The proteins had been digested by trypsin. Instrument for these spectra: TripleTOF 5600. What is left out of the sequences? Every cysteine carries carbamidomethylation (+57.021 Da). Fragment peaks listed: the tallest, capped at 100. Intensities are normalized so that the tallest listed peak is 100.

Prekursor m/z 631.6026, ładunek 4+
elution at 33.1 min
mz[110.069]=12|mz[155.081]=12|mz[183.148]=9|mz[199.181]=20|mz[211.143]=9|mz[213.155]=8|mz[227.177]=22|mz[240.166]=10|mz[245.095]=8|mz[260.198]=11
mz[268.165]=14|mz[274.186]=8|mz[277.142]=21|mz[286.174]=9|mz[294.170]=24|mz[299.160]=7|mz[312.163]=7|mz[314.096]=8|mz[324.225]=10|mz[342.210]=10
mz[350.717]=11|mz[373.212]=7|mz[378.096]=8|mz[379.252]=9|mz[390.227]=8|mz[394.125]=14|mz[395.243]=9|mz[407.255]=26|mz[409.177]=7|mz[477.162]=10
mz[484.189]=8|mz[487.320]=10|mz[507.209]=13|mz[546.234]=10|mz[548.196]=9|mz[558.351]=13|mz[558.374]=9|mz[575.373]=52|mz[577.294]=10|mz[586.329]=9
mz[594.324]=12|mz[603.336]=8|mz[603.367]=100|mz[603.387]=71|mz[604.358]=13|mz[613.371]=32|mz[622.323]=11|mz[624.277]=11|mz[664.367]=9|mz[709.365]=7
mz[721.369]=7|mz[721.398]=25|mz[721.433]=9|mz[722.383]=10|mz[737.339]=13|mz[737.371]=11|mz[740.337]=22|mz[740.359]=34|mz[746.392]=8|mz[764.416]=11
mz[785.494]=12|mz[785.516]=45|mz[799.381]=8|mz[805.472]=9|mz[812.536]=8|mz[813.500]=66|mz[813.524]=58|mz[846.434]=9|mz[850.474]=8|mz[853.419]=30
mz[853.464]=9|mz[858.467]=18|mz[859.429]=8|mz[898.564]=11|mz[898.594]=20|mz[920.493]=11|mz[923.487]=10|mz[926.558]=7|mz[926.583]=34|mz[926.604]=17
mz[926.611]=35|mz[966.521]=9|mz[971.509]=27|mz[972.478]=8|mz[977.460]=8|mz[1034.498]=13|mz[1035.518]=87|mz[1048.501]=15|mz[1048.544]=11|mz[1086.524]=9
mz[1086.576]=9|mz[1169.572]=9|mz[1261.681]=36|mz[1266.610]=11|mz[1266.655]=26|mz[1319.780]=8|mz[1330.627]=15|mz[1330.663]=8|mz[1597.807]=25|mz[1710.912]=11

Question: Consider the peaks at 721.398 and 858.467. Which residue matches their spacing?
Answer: Delta = 137.069; match: histidine (H) (residue mass 137.059).

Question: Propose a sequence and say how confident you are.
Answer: HRIPVPILPGLPM(ox)NNHGNYIVR
Probability: 99%
Next best: nothing close

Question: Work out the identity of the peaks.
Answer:
110.069 → imm(H)
268.165 → LPG internal
274.186 → y2
277.142 → b2-NH3
294.170 → b2
324.225 → PIL internal
350.717 → b6^2
379.252 → a3
390.227 → b3-NH3
407.255 → b3
575.373 → a5
603.367 → b5
664.367 → y5
721.398 → y6
785.516 → a7
813.500 → b7
858.467 → y7
898.594 → a8
926.583 → b8
1086.524 → y9
1169.572 → y10-CH4SO
1330.627 → y11
1597.807 → y14

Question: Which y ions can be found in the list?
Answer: y2, y5, y6, y7, y9, y11 and y14.

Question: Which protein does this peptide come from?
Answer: Electron transfer flavoprotein-ubiquinone oxidoreductase, mitochondrial (Etfdh, Q921G7), residues 153 to 174.

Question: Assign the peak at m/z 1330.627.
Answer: The peak at m/z 1330.627 is y11: the last 11 residues (PMNNHGNYIVR), charge 1+.